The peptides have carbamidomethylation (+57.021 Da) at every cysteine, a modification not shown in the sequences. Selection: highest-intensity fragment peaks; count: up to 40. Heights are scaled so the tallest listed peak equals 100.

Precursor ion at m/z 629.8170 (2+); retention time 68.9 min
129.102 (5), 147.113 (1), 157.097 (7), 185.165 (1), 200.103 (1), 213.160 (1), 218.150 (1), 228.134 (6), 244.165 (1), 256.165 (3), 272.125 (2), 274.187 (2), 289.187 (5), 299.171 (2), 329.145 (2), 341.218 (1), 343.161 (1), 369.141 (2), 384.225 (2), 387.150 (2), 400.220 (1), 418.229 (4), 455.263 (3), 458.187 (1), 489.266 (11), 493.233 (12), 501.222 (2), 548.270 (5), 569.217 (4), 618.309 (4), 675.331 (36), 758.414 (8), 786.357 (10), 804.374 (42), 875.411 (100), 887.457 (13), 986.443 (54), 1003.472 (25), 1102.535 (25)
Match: [Carbamyl]-IVQAEGEAEAAK 0.85; or something else 0.15
Modified residues: carbamylation on the N-terminus; Chemical formula: C52H87N15O21; Precursor error: -0.5 ppm; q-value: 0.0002; From protein: Prohibitin-2 (PHB2, Q99623); Protein positions: 225-236; Precursor neutral mass: 1257.619 Da; Stretches of unproven order: none
Fragment ions:
* 147.113 = y1
* 218.150 = y2
* 289.187 = y3
* 418.229 = y4
* 489.266 = y5
* 618.309 = y6
* 675.331 = y7
* 804.374 = y8
* 875.411 = y9
* 1003.472 = y10
* 1102.535 = y11
* 157.097 = b1
* 256.165 = b2
* 384.225 = b3
* 455.263 = b4
* 400.220 = y4-H2O
* 786.357 = y8-H2O
* 986.443 = y10-NH3
* 493.233 = y10-H2O++
* 129.102 = a1
* 200.103 = internal-QA
* 228.134 = internal-VQ
* 272.125 = internal-AEA
* 299.171 = internal-VQA
* 329.145 = internal-QAE
* 343.161 = internal-AEAA
* 387.150 = internal-AEGE

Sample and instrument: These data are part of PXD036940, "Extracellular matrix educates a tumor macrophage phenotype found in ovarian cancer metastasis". Sample from Homo sapiens. Proteins were proteolysed with trypsin. The data come from Q Exactive.